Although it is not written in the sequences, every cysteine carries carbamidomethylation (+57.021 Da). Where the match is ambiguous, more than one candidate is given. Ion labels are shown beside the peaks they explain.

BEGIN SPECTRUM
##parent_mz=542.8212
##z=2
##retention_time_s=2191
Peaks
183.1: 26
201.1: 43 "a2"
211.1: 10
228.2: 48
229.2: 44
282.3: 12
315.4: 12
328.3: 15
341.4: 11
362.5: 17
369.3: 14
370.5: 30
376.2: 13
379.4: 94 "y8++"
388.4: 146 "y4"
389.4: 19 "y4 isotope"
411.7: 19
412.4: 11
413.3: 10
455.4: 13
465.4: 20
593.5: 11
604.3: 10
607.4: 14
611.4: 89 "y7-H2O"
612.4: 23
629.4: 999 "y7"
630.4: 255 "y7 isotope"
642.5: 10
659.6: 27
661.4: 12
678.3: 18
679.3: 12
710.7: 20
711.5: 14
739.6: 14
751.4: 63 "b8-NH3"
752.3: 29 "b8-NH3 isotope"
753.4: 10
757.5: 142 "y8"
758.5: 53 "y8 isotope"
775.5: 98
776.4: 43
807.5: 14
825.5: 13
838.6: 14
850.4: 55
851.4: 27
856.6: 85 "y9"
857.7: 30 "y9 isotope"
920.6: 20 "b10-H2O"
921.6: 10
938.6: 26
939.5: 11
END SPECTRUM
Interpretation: EVVKPGSAGLK
Confidence: secure, 99%
Elemental formula: C48H85N13O15; Calculated mass: 1083.6288 Da; Mass error: -0.9 ppm; Explained intensity: 71%; Bonds covered: 4 of 10; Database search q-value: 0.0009; Taxon: Bdellovibrio bacteriovorus; Observed mass: 1083.628 Da; Residues the ladder does not order: E1-V2, P5-S7, A8-K11

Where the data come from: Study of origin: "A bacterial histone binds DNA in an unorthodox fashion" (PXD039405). Recorded for this sample: organism: Bdellovibrio bacteriovorus; material: cells; extract: sucrose gradient top fraction (soluble cytosolic proteins); method: LTQ Orbitrap Velos, CID, 120 min stepped gradient. Proteins were digested with trypsin. Precursors were fragmented using CID. Low-resolution MS/MS; allow 0.5 m/z on fragment masses.